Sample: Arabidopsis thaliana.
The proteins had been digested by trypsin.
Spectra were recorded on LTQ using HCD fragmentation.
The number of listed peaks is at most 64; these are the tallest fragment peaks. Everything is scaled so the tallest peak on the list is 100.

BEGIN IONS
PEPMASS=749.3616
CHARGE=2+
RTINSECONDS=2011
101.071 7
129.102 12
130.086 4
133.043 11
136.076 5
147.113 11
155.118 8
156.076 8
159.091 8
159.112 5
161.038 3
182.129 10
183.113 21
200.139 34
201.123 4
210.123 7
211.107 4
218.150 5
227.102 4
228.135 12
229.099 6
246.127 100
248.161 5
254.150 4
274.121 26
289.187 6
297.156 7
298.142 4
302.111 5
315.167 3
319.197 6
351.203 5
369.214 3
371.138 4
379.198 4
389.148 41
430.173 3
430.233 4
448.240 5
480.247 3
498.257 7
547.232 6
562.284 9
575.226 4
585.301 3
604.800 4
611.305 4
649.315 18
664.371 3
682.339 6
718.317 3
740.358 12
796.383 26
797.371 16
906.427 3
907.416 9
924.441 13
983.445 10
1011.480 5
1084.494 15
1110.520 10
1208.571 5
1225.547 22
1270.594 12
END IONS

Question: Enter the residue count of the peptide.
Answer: The peptide has 13 residues.

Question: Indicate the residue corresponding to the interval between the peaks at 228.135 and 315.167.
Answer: A residue mass of 87.032, that of serine (S), matches the observed gap of 87.032.

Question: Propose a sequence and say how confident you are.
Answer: QVSVTWDAYEATK (confident, 99%)

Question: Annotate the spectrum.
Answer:
101.071 → a1
129.102 → y1-H2O
130.086 → y1-NH3
136.076 → imm. Y
147.113 → y1
159.091 → imm. W
200.139 → a2
210.123 → b2-H2O
211.107 → b2-NH3
228.135 → b2
248.161 → y2
297.156 → b3-H2O
298.142 → b3-NH3
315.167 → b3
319.197 → y3
430.233 → y4-H2O
448.240 → y4
498.257 → b5-NH3
611.305 → y5
682.339 → y6
740.358 → p-H2O 2+
797.371 → y7
983.445 → y8
1084.494 → y9
1270.594 → y11
Likely co-fragmented peptide: C(+57.02)IDWQFSGSEAAK [z=2] - y2 218.150, b2 274.121, y3 289.187, b3 389.148, y6 562.284, b4 575.226, y7 649.315, y8 796.383, y9 924.441, y10 1110.520, y11 1225.547